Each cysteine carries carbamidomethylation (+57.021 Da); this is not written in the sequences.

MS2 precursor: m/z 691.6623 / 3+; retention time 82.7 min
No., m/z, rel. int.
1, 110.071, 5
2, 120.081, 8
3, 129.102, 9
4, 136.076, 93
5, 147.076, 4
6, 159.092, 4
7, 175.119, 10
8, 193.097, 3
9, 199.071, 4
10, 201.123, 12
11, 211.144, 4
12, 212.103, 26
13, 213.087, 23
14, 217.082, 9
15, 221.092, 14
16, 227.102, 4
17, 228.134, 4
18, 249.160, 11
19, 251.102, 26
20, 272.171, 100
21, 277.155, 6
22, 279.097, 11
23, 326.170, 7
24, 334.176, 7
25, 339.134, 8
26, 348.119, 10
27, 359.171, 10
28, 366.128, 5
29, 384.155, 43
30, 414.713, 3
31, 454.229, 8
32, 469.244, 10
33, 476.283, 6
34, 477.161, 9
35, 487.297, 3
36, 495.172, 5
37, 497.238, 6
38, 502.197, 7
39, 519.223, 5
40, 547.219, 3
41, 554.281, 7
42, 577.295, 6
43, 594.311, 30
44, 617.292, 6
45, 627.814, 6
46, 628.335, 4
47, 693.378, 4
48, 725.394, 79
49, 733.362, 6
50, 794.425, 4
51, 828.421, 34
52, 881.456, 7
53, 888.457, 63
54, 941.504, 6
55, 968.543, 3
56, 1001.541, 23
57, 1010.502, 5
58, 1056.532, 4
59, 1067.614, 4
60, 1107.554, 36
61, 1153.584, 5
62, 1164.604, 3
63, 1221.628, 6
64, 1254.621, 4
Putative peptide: DYSEIPNFPESTVPGHAGR (confidence 99%)
Modified residues: none
Mass error: +2.5 ppm
Explained intensity: 35%
Bonds covered: 12 of 18
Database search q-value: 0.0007
Cleavage: one end was not made by the enzyme
Assignments: 110.071 (immonium H), 120.081 (immonium F), 136.076 (immonium Y), 175.119 (y1+), 251.102 (a2+), 279.097 (b2+), 348.119 (b3-H2O+), 359.171 (internal PNF), 366.128 (b3+), 454.229 (internal EIPN), 477.161 (b4-H2O+), 495.172 (b4+), 497.238 (y10-NH3++), 554.281 (y11++), 594.311 (y6+), 627.814 (y12++), 693.378 (y7+), 733.362 (y14++), 794.425 (y8+), 881.456 (y9+), 1010.502 (y10+), 1107.554 (y11+), 1254.621 (y12+)

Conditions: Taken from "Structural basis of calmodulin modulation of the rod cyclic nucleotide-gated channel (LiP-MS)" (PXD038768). The sample was taken from Bos taurus. Sample details: material: rod outer segment membranes. Proteins were cut into peptides with trypsin. Acquisition: HCD on Orbitrap Exploris 480.